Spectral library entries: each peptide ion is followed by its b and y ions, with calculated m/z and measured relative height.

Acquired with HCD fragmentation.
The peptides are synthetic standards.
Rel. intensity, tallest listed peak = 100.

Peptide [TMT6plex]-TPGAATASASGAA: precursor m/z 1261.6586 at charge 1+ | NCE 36
331.218 100 b1
485.292 18 b3
556.329 38 b4
627.366 28 b5
728.414 32 b6
799.451 26 b7
886.483 31 b8
931.448 12 y12
957.520 13 b9
1044.552 7 b10
1101.574 5 b11
1172.611 5 b12

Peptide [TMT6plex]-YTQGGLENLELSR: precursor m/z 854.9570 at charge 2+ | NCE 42
175.119 99 y1
262.151 25 y2
375.235 57 y3
393.234 81 b1
494.281 38 b2
504.278 15 y4
617.362 18 y5
622.340 35 b3
679.361 26 b4
731.405 41 y6
736.383 100 b5
849.467 49 b6
860.447 9 y7
973.531 4 y8
978.509 42 b7
1030.553 12 y9
1087.574 25 y10
1092.552 43 b8
1205.636 5 b9
1215.633 10 y11
1316.680 23 y12
1334.679 4 b10

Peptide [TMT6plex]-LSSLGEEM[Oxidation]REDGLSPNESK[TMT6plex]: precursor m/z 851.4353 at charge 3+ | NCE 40
343.254 82 b1
376.276 99 y1
430.286 44 b2
463.308 71 y2
517.318 56 b3
592.350 29 y3
630.402 41 b4
687.424 35 b5
706.393 25 y4
730.881 15 y11^2
803.446 100 y5
816.466 67 b6
890.478 44 y6
945.509 42 b7
1003.562 8 y7
1060.584 59 y8
1175.611 10 y9
1304.653 11 y10

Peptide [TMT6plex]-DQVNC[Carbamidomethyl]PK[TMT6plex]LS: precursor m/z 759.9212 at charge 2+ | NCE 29
345.197 100 b1
473.256 38 b2
474.263 8 y6^2
572.324 27 b3
576.392 4 y3
650.858 71 b7^2
673.445 51 y4
686.367 23 b4
707.400 86 b8^2
833.475 14 y5
846.398 23 b5
943.451 2 b6
947.518 18 y6
1046.587 7 y7
1174.645 18 y8

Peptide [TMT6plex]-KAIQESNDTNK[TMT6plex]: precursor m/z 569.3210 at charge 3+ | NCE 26
271.697 9 b3^2
335.726 29 b4^2
376.276 31 y1
400.247 38 b5^2
429.302 69 b2
443.763 12 b6^2
490.319 68 y2
542.386 100 b3
558.298 28 b8^2
591.366 64 y3
608.822 16 b9^2
670.445 41 b4
706.393 50 y4
799.488 36 b5
820.436 43 y5
886.520 14 b6
907.468 27 y6
1036.511 27 y7

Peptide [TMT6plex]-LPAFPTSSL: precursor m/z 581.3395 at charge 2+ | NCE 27
132.102 5 y1
219.134 16 y2
306.166 7 y3
343.254 10 b1
504.266 27 y5
511.344 11 b3
651.335 2 y6
658.413 100 b4
819.425 1 y8
856.513 20 b6
943.545 10 b7
1030.577 2 b8